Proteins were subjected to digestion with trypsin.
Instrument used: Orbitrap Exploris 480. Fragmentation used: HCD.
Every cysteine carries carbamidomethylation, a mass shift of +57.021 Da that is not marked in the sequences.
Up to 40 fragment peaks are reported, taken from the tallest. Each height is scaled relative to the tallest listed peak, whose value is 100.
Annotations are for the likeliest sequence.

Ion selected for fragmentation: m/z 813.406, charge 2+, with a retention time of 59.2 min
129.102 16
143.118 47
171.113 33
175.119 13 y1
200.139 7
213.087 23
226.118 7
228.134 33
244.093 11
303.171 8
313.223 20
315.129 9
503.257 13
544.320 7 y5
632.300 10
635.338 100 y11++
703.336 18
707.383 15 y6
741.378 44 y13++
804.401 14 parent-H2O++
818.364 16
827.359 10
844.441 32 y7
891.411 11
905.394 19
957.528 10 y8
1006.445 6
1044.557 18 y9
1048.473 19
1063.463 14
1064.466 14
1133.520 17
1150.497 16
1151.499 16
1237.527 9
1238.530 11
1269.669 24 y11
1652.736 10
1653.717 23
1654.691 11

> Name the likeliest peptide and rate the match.
GSPDPQSLHYNAALR [confident, 99%]
Likely co-fragmented peptide: VAGIDQAKPGNFSSGTSDAEAEQR [z=3] - 171.113 b2 | 228.134 b3 | 503.257 y4 | 632.300 y5 | 703.336 y6 | 818.364 y7 | 905.394 y8 | 1006.445 y9 | 1063.463 y10 | 1150.497 y11 | 1237.527 y12